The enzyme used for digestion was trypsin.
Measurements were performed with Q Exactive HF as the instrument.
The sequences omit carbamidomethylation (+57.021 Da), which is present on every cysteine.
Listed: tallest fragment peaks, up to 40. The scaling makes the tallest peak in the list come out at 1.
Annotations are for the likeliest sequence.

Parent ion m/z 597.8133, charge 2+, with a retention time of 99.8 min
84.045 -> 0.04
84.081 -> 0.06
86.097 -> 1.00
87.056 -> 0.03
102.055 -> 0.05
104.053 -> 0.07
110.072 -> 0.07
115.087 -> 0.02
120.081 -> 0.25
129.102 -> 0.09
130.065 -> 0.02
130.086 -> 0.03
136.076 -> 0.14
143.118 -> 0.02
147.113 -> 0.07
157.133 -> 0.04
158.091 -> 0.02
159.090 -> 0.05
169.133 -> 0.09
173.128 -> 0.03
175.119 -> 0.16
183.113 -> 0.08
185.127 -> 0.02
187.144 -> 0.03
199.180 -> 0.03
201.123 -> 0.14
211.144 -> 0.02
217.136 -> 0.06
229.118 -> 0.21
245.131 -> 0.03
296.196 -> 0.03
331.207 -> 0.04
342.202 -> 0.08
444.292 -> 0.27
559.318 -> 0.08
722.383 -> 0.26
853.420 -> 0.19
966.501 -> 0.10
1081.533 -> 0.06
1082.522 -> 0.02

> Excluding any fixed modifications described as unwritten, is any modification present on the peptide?
No modification to report.

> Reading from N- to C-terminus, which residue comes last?
It is arginine (R).

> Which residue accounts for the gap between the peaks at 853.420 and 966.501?
Observed difference: 113.081. Matching residue: leucine or isoleucine (L/I). Residue mass: 113.084.

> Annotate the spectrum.
175.119 y1; 331.207 y3; 444.292 y4; 559.318 y5; 722.383 y6; 853.420 y7; 966.501 y8; 1081.533 y9; 229.118 b2; 342.202 b3; 158.091 y1-NH3; 201.123 a2; 217.136 LM-CO internal; 245.131 LM internal; 86.097 immonium L/I; 104.053 immonium M; 136.076 immonium Y

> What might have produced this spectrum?
LDLMYDLGVR
Chance of being right: 99%

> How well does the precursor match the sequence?
The expected m/z is 597.8130, making the error +0.5 ppm.